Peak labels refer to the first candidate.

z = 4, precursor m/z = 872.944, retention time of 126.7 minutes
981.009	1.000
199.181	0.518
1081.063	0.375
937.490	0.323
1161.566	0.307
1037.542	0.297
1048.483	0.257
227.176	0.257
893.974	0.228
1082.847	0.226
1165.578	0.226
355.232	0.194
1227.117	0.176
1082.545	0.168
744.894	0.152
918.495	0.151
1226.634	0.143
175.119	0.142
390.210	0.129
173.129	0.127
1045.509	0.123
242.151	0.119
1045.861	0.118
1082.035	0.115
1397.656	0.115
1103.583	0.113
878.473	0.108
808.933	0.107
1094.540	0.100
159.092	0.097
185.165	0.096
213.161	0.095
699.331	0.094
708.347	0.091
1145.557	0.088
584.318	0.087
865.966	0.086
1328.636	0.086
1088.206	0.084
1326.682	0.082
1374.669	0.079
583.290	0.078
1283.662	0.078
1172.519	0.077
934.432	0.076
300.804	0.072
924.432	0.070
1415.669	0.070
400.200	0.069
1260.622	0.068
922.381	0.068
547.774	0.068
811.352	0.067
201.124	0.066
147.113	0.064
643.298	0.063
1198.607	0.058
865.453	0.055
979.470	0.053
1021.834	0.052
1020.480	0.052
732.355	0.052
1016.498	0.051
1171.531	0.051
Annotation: 175.119 y1 +R | 390.210 y6 2+ | 878.473 y7 +V | 744.894 y12 2+ | 808.933 y13 2+ +Q | 865.453 y14 2+ +I | 893.974 y15 2+ +G | 937.490 y16 2+ +S | 981.009 y17 2+ +S | 1037.542 y18 2+ +I | 1081.063 y19 2+ +S | 1226.634 y22 2+ +GAY | 1326.682 y24 2+ +SL | 1021.834 y28 3+ | 1045.509 y29 3+ +A | 1088.206 y30 3+ +Q | 227.176 b2 +IL | 355.232 b3 +Q | 924.432 b9 | 1094.540 b11 +LG | 547.774 b11 2+ | 1165.578 b12 +A | 583.290 b12 2+ | 1328.636 b13 +Y | 1415.669 b14 +S | 708.347 b14 2+ | 1260.622 y10-H2O | 1020.480 b10-NH3 | 1397.656 b14-H2O | 699.331 b14-H2O 2+ | 199.181 a2 | 173.129 internal-SL-CO | 201.124 internal-SL | 242.151 internal-LQ
Proposed peptides:
* ILQAC(cam)GGHSLGAYSISSGIQPIREDVAQYIER	secure
PTMs: carbamidomethylation on C5
Elemental formula: C151H242N44O49S
Monoisotopic mass: 3487.7518 Da
Explained intensity: 65%
Taxon: Rattus norvegicus

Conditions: The sample is from Rattus norvegicus. Sample details: strain: Sprague-Dawley; material: liver; treatment: disulfiram; dose: 100 mg/kg body weight; medium: standard diet; time: 12 weeks. The proteins had been digested by trypsin. Instrument: Q Exactive (fragmentation by HCD).